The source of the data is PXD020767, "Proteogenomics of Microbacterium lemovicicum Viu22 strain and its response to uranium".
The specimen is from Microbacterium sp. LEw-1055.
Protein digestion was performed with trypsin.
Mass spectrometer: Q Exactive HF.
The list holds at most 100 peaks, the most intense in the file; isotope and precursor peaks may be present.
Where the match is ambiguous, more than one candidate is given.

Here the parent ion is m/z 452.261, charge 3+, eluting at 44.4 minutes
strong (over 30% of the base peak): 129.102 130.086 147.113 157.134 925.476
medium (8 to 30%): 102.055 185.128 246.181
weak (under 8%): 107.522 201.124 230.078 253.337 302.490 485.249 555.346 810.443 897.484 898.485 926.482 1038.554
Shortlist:
- ALDNVRPTLEVK | 90%
Modified residues: none
Share of listed intensity explained: 79%
Backbone bonds with an ion: 3 of 11
Labelled peaks:
m/z 157.134: a2
m/z 147.113: y1
m/z 129.102: y1-18
m/z 130.086: y1-17
m/z 246.181: y2
m/z 102.055: imm E
m/z 185.128: b2
m/z 485.249: int DNVR
m/z 230.078: int DN